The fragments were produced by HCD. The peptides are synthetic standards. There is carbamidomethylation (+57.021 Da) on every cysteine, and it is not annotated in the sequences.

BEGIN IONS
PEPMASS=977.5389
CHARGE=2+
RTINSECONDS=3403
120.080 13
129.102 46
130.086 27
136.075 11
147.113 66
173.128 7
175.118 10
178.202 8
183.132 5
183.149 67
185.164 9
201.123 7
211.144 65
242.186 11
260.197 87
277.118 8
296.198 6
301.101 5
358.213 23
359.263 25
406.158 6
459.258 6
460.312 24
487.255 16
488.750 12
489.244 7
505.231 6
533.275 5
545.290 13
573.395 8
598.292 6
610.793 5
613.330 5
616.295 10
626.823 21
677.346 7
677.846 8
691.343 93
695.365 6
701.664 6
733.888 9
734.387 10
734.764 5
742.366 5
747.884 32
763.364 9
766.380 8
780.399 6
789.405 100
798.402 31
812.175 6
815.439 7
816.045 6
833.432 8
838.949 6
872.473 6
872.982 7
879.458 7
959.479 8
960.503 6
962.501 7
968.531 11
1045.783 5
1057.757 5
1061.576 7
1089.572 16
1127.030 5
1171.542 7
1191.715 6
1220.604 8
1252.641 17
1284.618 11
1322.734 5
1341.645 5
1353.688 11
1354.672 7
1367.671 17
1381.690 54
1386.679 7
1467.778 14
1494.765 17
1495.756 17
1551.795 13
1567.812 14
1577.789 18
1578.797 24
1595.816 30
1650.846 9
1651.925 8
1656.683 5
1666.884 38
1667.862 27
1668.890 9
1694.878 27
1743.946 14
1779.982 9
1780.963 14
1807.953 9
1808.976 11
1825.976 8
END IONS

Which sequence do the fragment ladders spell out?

The precursor has m/z 977.5389 and charge 2+, which gives a neutral mass of 1953.063 Da.

Take water plus a proton (19.018) as the start and read the y series from the C-terminus:
y1 147.113: +128.095 = K
y2 260.197: +113.084 = L/I
y3 359.263: +99.066 = V
y4 460.312: +101.049 = T
y5 573.395: +113.083 = L/I
y? 1191.715: +618.320 = a gap (residues unknown)
y? 1743.946: +552.231 = a gap (residues unknown)
Subtract the last y ion from the whole peptide (MH+): 210.12 = maybe L/I + P; order not shown

b series | from N-terminus | start H+ (1.007):
b2 211.144: +210.137 = maybe L/I + P; order not shown
b3 358.213: +147.069 = F
b4 487.255: +129.042 = E
b5 616.295: +129.040 = E
b6 763.364: +147.069 = F
b? 1089.572: +326.208 = a gap (residues unknown)
b? 1252.641: +163.069 = Y
b? 1381.690: +129.049 = E
b? 1494.765: +113.075 = L/I
b? 1595.816: +101.051 = T
b? 1694.878: +99.062 = V
b? 1807.953: +113.075 = L/I
From: last b ion; to: whole peptide (MH+ - H2O); difference: 128.11 = K

Sequence with mass gaps: [210.137]FEEF[326.208]YELTVLK. L = Leu or Ile.

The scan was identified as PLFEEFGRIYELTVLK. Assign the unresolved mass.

PL accounts for the 210.137 gap (calc. 210.137).
GRI accounts for the 326.208 gap (calc. 326.207).
Its calculated mass is 1953.061 Da, and the precursor gives 1953.063.

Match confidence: 0.99
Marked peaks:
120.080,Imm-F
129.102,y(1)-H2O
130.086,y(1)-NH3
136.075,Imm-Y
147.113,y(1)
173.128,internal TV-CO
183.149,a(2)
201.123,internal TV
211.144,b(2)
242.186,y(2)-H2O
260.197,y(2)
277.118,internal FE
358.213,b(3)
359.263,y(3)
406.158,internal FEE
459.258,a(4)
460.312,y(4)
487.255,b(4)
488.750,b(8)++
545.290,b(9)++
573.395,y(5)
598.292,b(5)-H2O
616.295,b(5)
626.823,b(10)++
691.343,b(11)++
747.884,b(12)++
763.364,b(6)
789.405,b(13)-H2O++
798.402,b(13)++
838.949,b(14)-H2O++
872.473,y(14)++
872.982,y(14)++ isotope
968.531,precursor-H2O++
1061.576,a(9)
1089.572,b(9)
1191.715,y(10)
1252.641,b(10)
1353.688,a(11)
1381.690,b(11)
1494.765,b(12)
1495.756,b(12) isotope
1567.812,a(13)
1577.789,b(13)-H2O
1578.797,b(13)-NH3
1595.816,b(13)
1666.884,a(14)
1694.878,b(14)
1743.946,y(14)
1807.953,b(15)